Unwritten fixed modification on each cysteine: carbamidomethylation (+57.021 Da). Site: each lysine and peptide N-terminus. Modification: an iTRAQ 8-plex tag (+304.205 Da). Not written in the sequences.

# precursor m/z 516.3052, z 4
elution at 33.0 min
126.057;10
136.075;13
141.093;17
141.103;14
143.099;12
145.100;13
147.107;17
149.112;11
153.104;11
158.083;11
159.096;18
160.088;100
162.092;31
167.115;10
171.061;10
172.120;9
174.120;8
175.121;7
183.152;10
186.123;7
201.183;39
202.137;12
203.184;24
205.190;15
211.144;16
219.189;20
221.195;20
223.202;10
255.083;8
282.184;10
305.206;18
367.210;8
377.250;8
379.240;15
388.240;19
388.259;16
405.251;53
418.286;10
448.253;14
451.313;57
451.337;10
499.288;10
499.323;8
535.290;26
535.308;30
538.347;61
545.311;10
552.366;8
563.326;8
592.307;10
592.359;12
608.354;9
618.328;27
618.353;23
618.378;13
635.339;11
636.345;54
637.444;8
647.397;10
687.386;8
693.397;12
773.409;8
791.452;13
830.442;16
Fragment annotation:
y2	538.347
y1	451.313
b3	636.345
b2	535.308
b3-H2O	618.328
b5	830.442
a3	608.354
Proposed peptide: TETPPPLASLNVSK, probability 0.90
Modifications: only the fixed ones | Theoretical neutral mass: 2061.1931 Da | Error: -0.7 ppm | Intensity explained: 22% | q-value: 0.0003 | Protein: Protein LSM12 (Lsm12, Q9D0R8) | Residues: 73-86 | Species: Mus musculus | Order taken from the database: T1-E2, P6-V12

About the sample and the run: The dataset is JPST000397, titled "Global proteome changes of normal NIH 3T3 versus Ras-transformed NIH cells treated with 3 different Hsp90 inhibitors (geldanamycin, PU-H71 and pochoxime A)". The sample under study is from Mus musculus. Recorded for this sample: material: cultured fibroblast cells; time: 24 h treatment; medium: DMEM with 10% fetal bovine serum; mixed in run: normal NIH-3T3 and Ras-transformed NIH-3T3 cells treated with vehicle (DMSO), geldanamycin, PU-H71 or pochoxime A. Digestion of the proteins employed trypsin. MS/MS acquired on TripleTOF 5600.